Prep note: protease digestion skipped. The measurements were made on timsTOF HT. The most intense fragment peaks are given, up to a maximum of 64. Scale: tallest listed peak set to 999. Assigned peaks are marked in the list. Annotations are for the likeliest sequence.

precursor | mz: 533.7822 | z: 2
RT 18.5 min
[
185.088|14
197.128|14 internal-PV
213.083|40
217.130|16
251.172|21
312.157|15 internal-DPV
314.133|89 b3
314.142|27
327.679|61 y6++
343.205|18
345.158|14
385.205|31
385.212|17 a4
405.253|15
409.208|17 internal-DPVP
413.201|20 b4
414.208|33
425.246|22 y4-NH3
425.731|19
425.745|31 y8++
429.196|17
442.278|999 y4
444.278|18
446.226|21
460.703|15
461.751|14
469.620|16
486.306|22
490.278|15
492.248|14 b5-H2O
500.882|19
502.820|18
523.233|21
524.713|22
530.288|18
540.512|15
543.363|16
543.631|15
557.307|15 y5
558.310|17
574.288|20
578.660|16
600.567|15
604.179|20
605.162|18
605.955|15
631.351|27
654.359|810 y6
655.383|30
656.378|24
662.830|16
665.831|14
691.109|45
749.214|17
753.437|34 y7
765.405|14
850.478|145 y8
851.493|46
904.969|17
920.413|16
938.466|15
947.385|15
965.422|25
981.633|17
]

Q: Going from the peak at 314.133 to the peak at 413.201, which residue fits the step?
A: Taking the difference yields 99.068, in agreement with valine (V), residue mass 99.068.

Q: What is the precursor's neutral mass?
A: The m/z less the proton mass (1.00728), all multiplied by 2, is 1065.550 Da.

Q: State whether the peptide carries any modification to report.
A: Nope.

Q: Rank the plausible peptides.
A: TDPVPDPRAV (99%)

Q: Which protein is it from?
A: Sarcoplasmic/endoplasmic reticulum calcium ATPase 1 (Atp2a1, Q8R429), residues 191 to 200; it is shared, with other genes numbering 1.

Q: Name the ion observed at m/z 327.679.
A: Ion y6++ is the peak at m/z 327.679: the last 6 residues (PDPRAV), charge 2+.